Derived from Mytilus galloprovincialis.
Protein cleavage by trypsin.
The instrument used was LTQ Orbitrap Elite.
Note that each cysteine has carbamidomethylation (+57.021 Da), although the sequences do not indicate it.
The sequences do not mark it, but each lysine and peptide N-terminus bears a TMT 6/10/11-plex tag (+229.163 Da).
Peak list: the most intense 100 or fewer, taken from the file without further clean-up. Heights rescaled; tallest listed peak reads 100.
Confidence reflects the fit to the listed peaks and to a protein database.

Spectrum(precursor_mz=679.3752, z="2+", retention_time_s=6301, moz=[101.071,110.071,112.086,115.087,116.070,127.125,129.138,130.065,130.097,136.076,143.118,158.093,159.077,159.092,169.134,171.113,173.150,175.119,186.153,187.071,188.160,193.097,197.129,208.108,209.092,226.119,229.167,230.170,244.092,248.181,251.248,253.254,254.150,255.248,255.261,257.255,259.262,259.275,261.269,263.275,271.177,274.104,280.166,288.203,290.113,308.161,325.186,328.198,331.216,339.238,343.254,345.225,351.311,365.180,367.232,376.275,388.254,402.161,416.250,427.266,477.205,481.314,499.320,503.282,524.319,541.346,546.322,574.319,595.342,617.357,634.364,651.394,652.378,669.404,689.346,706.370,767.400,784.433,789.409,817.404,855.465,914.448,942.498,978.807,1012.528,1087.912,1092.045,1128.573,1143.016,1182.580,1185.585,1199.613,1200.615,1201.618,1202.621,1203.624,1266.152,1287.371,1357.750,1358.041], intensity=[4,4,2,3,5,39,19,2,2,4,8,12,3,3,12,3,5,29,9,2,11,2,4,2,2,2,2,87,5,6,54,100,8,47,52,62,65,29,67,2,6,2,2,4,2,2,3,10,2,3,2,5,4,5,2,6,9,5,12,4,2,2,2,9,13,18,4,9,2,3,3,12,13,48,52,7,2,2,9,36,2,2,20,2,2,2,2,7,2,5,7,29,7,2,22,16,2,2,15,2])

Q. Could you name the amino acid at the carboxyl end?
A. Residue: arginine (R).

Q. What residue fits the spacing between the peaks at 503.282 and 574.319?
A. The difference is 71.037, which corresponds to alanine (A), residue mass 71.037.

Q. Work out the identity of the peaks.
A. intact tag (230.170), b4 (689.346), y6 (669.404), tag reporter (127.125), b5 (817.404), y1 (175.119), y9 (942.498), tag reporter (129.138), y5 (541.346), parent (1357.750), y5-NH3 (524.319), y6-NH3 (652.378), b1 (416.250), y1-NH3 (158.093), y3-NH3 (328.198), b2 (503.282), a5 (789.409), a1 (388.254), b3 (574.319), PVG internal (254.150), y5(2+) (271.177), SADQ internal (402.161), y3 (345.225), Q immonium (101.071), a3 (546.322), y4-NH3 (427.266), y2 (288.203), W immonium (159.092), QPV internal (325.186), SAD internal (274.104), R-NH3 immonium (112.086), y7 (784.433), y8 (855.465), PVGL internal (367.232), y7-NH3 (767.400)

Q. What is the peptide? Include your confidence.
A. WSADQPVGLR
ID confidence: 99%

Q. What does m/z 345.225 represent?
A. For m/z 345.225, the assignment is y3: the last 3 residues (GLR), charge 1+.

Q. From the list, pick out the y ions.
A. y1, y2, y3, y5, y6, y7, y8 and y9.

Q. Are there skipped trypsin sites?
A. No.

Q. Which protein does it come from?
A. Probable glutamine--tRNA ligase (MGAL_10B092239B, A0A8B6FWA8), residues 646 to 655; number of other genes with the same peptide: 1.